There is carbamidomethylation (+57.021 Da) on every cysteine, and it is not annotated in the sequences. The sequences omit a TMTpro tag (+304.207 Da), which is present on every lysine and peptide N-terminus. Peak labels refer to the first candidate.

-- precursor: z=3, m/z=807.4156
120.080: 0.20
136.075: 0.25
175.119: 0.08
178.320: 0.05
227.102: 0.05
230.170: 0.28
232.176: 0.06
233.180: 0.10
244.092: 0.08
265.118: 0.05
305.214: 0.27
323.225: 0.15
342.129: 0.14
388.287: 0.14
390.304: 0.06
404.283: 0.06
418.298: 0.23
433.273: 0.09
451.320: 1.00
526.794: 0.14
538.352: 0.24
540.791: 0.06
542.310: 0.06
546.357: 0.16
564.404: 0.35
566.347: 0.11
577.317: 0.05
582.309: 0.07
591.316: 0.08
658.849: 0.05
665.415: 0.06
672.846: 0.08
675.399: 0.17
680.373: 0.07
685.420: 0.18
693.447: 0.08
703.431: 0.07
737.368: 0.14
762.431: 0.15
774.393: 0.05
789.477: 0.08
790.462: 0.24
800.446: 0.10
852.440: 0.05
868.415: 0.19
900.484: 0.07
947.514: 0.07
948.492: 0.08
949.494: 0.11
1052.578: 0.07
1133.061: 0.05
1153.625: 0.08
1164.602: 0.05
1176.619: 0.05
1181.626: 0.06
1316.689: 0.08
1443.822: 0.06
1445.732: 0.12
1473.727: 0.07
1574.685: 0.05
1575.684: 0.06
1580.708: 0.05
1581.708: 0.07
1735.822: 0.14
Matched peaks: 120.080 [imm. F], 136.075 [imm. Y], 305.214 [intact tag], 404.283 [b1], 451.320 [y1], 538.352 [y2], 540.791 [b6 2+], 582.309 [b7-H2O 2+], 591.316 [b7 2+], 672.846 [b8 2+], 685.420 [y3], 737.368 [b9 2+], 800.446 [y4], 868.415 [b11 2+], 900.484 [b5-NH3], 947.514 [y5], 1153.625 [a7], 1164.602 [b7-NH3], 1181.626 [b7], 1445.732 [a9], 1473.727 [b9], 1735.822 [b11]
Possible identities:
#1 VRENNYTYEFDFSK (0.99)
Modifications: only the fixed ones
Formula: C98[13C]14H164N22[15N]4O33
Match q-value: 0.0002
Species: Homo sapiens
Residues the ladder does not order: R2-Y6

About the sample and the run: The sample originates from Homo sapiens. Sample details: strain: SK-N-BE(2)C; material: cells; medium: DMEM with 10% fetal bovine serum; mixed conditions: Regorafenib vs DMSO vehicle, DHODH shRNA knockdown vs LacZ control; fraction: fraction 7. Enzymatic digestion was performed using trypsin. MS2 spectra: HCD, acquired on Orbitrap Fusion Lumos.